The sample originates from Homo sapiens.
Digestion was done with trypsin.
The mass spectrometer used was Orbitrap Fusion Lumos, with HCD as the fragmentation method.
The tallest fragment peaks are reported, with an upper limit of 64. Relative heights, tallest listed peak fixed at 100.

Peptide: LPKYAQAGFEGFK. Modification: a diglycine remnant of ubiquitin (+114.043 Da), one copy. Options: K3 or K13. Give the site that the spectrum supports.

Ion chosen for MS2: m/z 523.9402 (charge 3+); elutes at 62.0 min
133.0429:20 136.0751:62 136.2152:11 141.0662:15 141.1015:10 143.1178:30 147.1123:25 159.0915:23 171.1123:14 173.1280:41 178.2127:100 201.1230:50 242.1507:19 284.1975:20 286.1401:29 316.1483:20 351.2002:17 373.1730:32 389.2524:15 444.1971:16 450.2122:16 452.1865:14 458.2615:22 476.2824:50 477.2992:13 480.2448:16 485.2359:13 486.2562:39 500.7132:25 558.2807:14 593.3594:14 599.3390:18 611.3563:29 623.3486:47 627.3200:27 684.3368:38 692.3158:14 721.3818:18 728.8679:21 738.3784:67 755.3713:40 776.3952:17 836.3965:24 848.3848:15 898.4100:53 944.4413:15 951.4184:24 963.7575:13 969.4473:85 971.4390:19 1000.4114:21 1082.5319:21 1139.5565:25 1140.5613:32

Supporting ion data: y5+ at 627.3200, y6+ at 684.3368 and y7+ at 755.3713. Fit: K3, not K13. It sits on K3: LPK[+114.0429]YAQAGFEGFK.

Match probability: 99%
Fragment matches: imm(Y) (136.0751), y1+ (147.1123), y3+ (351.2002), y4+ (480.2448), y5+ (627.3200), y6+ (684.3368), y12++ (728.8679), y7+ (755.3713)